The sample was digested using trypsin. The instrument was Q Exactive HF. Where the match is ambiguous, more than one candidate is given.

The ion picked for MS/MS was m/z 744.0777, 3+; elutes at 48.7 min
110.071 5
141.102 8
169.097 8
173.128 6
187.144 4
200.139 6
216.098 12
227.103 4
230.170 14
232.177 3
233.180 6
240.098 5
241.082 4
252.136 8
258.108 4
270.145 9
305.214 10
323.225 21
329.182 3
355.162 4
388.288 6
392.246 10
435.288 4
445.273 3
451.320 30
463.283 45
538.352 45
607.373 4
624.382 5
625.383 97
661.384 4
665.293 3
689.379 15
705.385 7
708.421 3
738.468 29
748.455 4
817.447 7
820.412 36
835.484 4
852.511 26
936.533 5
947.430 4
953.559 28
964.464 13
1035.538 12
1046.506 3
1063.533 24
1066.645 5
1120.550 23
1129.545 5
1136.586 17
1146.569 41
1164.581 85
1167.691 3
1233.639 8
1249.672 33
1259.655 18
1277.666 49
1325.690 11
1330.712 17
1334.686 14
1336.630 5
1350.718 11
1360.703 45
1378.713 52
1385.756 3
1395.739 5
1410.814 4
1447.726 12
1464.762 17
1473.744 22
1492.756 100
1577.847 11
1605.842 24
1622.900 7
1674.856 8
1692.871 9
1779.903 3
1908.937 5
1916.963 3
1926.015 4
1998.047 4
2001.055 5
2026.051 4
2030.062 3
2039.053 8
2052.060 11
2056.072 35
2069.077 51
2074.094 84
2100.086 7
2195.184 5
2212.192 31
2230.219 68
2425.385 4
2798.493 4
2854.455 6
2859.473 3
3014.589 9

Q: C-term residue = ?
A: That is lysine (K).

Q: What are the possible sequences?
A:
#1 [+304.2071]-ERDDGSVTITNLSSK[+304.2071] (98%)

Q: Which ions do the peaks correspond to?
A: b_11 = 1492.76, y_3 = 625.38, b_8 = 1164.58, precursor = 2230.22, b_10 = 1378.71, b_9 = 1277.67, y_2 = 538.35, b_10-H2O = 1360.70, b_8-H2O = 1146.57, b_4 = 820.41, a_9 = 1249.67, y_1 = 451.32, y_4 = 738.47, y_6 = 953.56, y_5 = 852.51, b_7 = 1063.53, b_12 = 1605.84, b_9-H2O = 1259.66, a_8 = 1136.59, a_11 = 1464.76, b_6 = 964.46, a_7 = 1035.54, int(TN) = 216.10, a_12 = 1577.85, a_10 = 1350.72, intact tag = 305.21, b_13 = 1692.87, b_13-H2O = 1674.86, b_3 = 705.39, y_6-NH3 = 936.53, y_7 = 1066.65, b_6-NH3 = 947.43, y_11 = 1410.81, y_3-H2O = 607.37, y_5-NH3 = 835.48, int(ITN) = 329.18, b_7-NH3 = 1046.51, y_8 = 1167.69, b_14 = 1779.90